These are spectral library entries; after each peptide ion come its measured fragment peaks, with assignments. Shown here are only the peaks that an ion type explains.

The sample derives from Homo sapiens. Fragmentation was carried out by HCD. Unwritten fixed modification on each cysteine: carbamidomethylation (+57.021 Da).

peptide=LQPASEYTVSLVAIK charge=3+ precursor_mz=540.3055
[102.055, 7] [imm E];
[129.102, 14] [y1-H2O];
[130.086, 12] [y1-NH3];
[136.076, 84] [imm Y];
[141.102, 23] [int PA-CO];
[147.113, 27] [y1];
[169.097, 22] [int PA];
[173.128, 29] [int TV-CO];
[187.108, 6] [int VS];
[199.071, 5] [int SE-H2O];
[201.123, 15] [int TV];
[217.082, 6] [int SE];
[225.123, 22] [b2-NH3];
[238.118, 7] [int PAS-H2O];
[242.150, 63] [b2];
[256.129, 16] [int PAS];
[260.197, 17] [y2];
[284.196, 7] [int LVA];
[300.191, 16] [int VSL];
[331.234, 29] [y3];
[371.229, 26] [int SLVA];
[380.146, 5] [int SEY];
[385.171, 34] [int PASE];
[410.239, 4] [b4];
[430.302, 25] [y4];
[543.386, 17] [y5];
[548.236, 13] [int PASEY];
[608.304, 6] [b6-H2O];
[626.314, 17] [b6];
[630.418, 100] [y6];
[649.282, 7] [int PASEYT];
[680.379, 7] [y13-H2O++];
[729.487, 39] [y7];
[789.378, 9] [b7];
[830.534, 27] [y8];
[872.415, 7] [b8-H2O];
[890.426, 8] [b8];
[975.589, 5] [y9-H2O];
[993.599, 8] [y9];
[1191.663, 5] [y11-H2O];
[1209.671, 9] [y11];
[1280.711, 4] [y12]
Confidence: 0.99

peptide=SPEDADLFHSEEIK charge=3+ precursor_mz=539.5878
[110.072, 31] [imm H];
[120.081, 28] [imm F];
[129.103, 41] [y1-H2O];
[130.087, 30] [y1-NH3];
[147.113, 48] [y1];
[157.098, 80] [a2];
[185.093, 45] [b2];
[187.072, 9] [int DA];
[199.108, 23] [int PE-CO];
[217.083, 10] [int SE];
[227.103, 19] [int PE];
[242.187, 7] [y2-H2O];
[260.198, 72] [y2];
[296.125, 10] [b3-H2O];
[302.099, 19] [int DAD];
[314.136, 11] [b3];
[342.131, 21] [int PED];
[346.126, 15] [int SEE];
[362.687, 7] [y6-H2O++];
[371.230, 8] [y3-H2O];
[371.691, 35] [y6++];
[415.183, 7] [int DADL];
[429.164, 8] [b4];
[431.141, 8] [int EDAD];
[445.225, 15] [y7++];
[483.186, 19] [int HSEE];
[501.768, 23] [y8++];
[510.577, 100] [y13+++];
[518.288, 7] [y4];
[528.195, 23] [int PEDAD];
[559.284, 10] [y9++];
[594.801, 27] [y10++];
[605.316, 62] [y5];
[615.224, 12] [b6];
[641.278, 8] [int PEDADL];
[652.314, 40] [y11++];
[707.831, 28] [y12-H2O++];
[708.331, 29] [y12-H2O++ 13C];
[716.835, 39] [y12++];
[724.366, 8] [y6-H2O];
[742.375, 66] [y6];
[765.365, 12] [y13++];
[889.446, 37] [y7];
[1002.528, 13] [y8];
[1117.556, 10] [y9]
Confidence: 0.99

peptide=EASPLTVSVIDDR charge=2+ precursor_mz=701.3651
[173.092, 8] [a2];
[175.119, 23] [y1];
[183.076, 6] [b2-H2O];
[183.149, 24] [int PL-CO];
[185.092, 7] [int SP];
[201.087, 11] [b2];
[211.143, 13] [int PL];
[215.139, 18] [int LT];
[270.108, 9] [b3-H2O];
[280.165, 7] [int SPL-H2O];
[290.145, 36] [y2];
[294.179, 13] [int PLT-H2O];
[298.175, 3] [int SPL];
[312.191, 16] [int PLT];
[367.159, 10] [b4-H2O];
[399.224, 5] [int SPLT];
[405.172, 8] [y3];
[518.258, 19] [y4];
[548.804, 13] [y10-H2O++];
[557.806, 25] [y10++];
[581.289, 8] [b6-H2O];
[592.319, 8] [y11-H2O++];
[601.322, 6] [y11++];
[617.328, 13] [y5];
[704.356, 100] [y6];
[803.425, 59] [y7];
[904.472, 85] [y8];
[1017.558, 16] [y9];
[1114.608, 40] [y10];
[1201.648, 12] [y11]
Confidence: 0.99